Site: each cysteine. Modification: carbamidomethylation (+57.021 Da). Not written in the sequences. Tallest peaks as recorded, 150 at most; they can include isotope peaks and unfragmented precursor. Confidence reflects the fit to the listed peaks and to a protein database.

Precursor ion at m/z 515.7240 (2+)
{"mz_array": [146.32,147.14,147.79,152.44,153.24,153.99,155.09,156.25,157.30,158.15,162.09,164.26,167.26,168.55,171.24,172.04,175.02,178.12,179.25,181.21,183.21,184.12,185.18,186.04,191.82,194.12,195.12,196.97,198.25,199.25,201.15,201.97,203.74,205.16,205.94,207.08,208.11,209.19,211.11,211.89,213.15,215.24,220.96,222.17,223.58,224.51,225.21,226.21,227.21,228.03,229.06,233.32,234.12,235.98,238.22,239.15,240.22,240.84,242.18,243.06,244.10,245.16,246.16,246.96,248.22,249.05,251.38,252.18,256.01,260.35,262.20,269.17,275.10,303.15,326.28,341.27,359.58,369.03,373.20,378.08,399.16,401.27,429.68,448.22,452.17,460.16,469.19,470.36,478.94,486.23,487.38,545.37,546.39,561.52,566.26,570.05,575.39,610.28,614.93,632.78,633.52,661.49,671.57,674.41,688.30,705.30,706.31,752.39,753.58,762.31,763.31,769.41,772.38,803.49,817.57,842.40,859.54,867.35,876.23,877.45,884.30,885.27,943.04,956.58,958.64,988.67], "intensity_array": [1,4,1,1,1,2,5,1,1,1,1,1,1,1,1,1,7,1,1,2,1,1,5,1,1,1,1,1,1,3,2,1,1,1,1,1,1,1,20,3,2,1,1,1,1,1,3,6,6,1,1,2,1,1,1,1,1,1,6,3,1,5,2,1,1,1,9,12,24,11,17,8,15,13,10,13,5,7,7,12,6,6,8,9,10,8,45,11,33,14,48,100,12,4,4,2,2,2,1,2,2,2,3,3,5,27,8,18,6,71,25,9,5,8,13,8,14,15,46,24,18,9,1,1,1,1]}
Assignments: 147.14: y1+, 262.20: y2+, 448.22: y3+, 545.37: y4+, 705.30: y5+, 762.31: y6+, 876.23: y7+, 487.38: y8++, 155.09: b2+, 269.17: b3+, 326.28: b4+, 486.23: b5+, 769.41: b7+, 884.30: b8+, 245.16: y2-NH3+, 688.30: y5-NH3+, 252.18: b3-NH3+, 469.19: b5-NH3+, 566.26: b6-NH3+, 752.39: b7-NH3+, 867.35: b8-NH3+, 470.36: b5-NH3+ M+1, 546.39: y4+ M+1, 706.31: y5+ M+1, 753.58: b7-NH3+ M+1, 763.31: y6+ M+1, 885.27: b8+ M+1
Peptide candidates:
1. GPNGCPWDK [0.99]
Mods: only the fixed ones
Elemental formula: C44H63N13O14S
Mass error: -0.4 ppm
Matched intensity: 59%
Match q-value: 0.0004
Organism: Bacillus subtilis

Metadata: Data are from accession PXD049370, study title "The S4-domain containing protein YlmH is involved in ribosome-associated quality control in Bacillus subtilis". Source organism: Bacillus subtilis subsp. subtilis str. 168. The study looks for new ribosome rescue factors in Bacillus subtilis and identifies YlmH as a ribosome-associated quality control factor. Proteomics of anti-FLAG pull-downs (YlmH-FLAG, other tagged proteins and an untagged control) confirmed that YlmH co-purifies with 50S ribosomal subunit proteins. Sample details: strain: 168; material: cells; medium: LB; extract: anti-FLAG affinity pull-down, in-gel tryptic digest. Peptides were generated by digestion with trypsin. The experiment used Q Exactive Plus as its mass spectrometer. Fragment masses are of low resolution, good to about 0.5 m/z.